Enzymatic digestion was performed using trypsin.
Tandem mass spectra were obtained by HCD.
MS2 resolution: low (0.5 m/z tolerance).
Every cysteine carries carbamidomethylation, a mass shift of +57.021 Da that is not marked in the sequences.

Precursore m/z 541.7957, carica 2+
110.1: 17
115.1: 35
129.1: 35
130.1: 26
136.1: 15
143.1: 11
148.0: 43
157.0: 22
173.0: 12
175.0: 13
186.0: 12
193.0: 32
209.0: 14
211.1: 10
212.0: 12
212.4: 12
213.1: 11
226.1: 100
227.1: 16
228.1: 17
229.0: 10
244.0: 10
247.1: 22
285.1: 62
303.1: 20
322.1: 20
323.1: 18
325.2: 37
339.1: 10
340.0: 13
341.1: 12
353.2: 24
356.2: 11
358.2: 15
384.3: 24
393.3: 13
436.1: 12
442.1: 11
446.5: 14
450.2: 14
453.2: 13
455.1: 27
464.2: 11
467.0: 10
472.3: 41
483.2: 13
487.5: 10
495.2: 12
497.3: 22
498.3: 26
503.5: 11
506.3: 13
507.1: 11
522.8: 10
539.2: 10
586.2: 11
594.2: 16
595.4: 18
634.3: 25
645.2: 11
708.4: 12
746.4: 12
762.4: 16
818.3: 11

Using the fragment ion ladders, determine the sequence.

In neutral form, the 2+ precursor at m/z 541.7957 has a mass of 1081.577 Da.

Starting from water plus a proton (19.018), the y series reads from the C-terminus:
y1 148.0: +129.0 = E
y2 247.1: +99.1 = V
y4 472.3: +225.2 = a gap that could be K/Q + P
y5 586.2: +113.9 = N
The last y ion falls 496.4 short of MH+, which corresponds to a stretch of undetermined residues

b series (read from the N-terminus; start 1.007, a proton):
b 157.0: +156.0 = a gap that could be R, or G + V
b 285.1: +128.1 = K/Q
b 384.3: +99.2 = V
b 497.3: +113.0 = L/I
b 708.4: +211.1 = a gap that could be N + P
Spacing between the final b ion and MH+ minus water: 356.2 = a stretch of undetermined residues

Given the precursor mass, the b ion at 708.4 and the y ion at 472.3 break bonds that are 97.1 apart: P
Given the precursor mass, the b ion at 708.4 and the y ion at 247.1 break bonds that are 128.1 apart: K/Q

Reading, N- to C-terminus: [156.0 Da](K/Q)VLNP(K/Q)VE (unresolved stretches are given as masses). Any L could be I.

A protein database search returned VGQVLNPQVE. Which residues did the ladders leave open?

The gap of 156.0 is VG, calculated 156.090.
Calculated mass 1081.577 Da; observed 1081.577 Da.

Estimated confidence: 0.99
Peak identities: 129.1 a2, 148.0 y1, 157.0 b2, 247.1 y2, 285.1 b3, 356.2 a4, 358.2 y3-NH3, 384.3 b4, 472.3 y4, 497.3 b5, 586.2 y5, 708.4 b7